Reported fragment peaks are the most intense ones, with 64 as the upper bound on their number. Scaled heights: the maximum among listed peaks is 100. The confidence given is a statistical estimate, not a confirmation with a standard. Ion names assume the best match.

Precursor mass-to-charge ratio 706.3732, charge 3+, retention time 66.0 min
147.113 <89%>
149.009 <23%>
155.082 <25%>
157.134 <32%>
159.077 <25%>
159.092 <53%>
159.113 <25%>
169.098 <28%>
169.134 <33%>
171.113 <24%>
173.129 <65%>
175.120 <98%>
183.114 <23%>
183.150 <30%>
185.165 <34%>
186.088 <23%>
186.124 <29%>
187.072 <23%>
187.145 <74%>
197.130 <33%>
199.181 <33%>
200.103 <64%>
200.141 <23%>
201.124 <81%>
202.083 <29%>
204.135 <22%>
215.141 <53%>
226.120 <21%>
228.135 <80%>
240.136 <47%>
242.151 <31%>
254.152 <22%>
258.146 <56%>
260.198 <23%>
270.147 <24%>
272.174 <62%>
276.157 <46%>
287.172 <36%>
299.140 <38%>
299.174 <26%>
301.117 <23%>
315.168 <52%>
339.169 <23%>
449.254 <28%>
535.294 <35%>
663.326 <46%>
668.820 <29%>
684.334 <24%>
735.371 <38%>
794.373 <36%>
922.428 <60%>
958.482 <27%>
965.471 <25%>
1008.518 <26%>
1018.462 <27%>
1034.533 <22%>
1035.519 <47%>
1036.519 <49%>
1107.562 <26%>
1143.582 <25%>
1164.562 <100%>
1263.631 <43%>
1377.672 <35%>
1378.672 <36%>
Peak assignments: 147.113 [y1], 276.157 [y2], 535.294 [y4], 735.371 [y6], 965.471 [y8], 1164.562 [y11], 1263.631 [y12], 1377.672 [y13], 201.124 [b2], 258.146 [b3], 315.168 [b4], 183.114 [b2-18], 240.136 [b3-18], 173.129 [a2], 287.172 [a4], 200.103 [int. GAA], 202.083 [int. SGG], 228.135 [int. GGI], 242.151 [int. GIA], 299.174 [int. GGIA], 1378.672 [y13 isotope]
Sequences that fit:
1. LSGGIAQINVGAATEAEMKEK [99%]
Modified residues: none; Chemical formula: C89H153N25O32S; Theoretical neutral mass: 2116.0834 Da; Precursor error: +6.8 ppm; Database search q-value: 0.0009; Organism: Kuenenia stuttgartiensis

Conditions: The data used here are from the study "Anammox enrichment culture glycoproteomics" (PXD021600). Species in the dataset: Candidatus Kuenenia stuttgartensis and Candidatus Brocadia sapporoensis. Proteins were cut into peptides with trypsin. Peptides were fragmented with HCD and the spectra were recorded on Q Exactive.